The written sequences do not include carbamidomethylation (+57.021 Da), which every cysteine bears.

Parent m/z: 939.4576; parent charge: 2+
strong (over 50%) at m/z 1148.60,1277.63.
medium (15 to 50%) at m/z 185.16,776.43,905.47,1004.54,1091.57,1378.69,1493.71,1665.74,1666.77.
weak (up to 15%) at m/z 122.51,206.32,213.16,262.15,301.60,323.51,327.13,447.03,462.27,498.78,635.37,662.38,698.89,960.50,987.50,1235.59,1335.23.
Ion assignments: 262.15 y2; 462.27 y4; 662.38 y6; 776.43 y7; 905.47 y8; 1004.54 y9; 1091.57 y10; 1148.60 y11; 1277.63 y12; 1378.69 y13; 1493.71 y14; 1665.74 y16; 213.16 b2; 987.50 y9-NH3; 185.16 a2
Candidates, best first:
  LVGDDTEGSVENSLSISR, 99%
Modified residues: none
Formula: C76H128N22O33
Error: -0.4 ppm
Explained intensity: 81%
Bond coverage: 12 of 17
Measured neutral mass: 1876.901 Da
Stretches of unproven order: L1-V2, G3-D4, S13-L14, S15-I16, S17-R18

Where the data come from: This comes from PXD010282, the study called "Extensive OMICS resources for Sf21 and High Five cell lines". The study's record names Spodoptera frugiperda and Trichoplusia ni. Experimental condition: strain: High Five; material: cells; extract: tryptic peptides, high pH reversed-phase prefractionated; method: MaxQuant Andromeda peak list, HCD FTMS. The sample was digested using trypsin. Note that fragments of known charge are reported as if singly charged.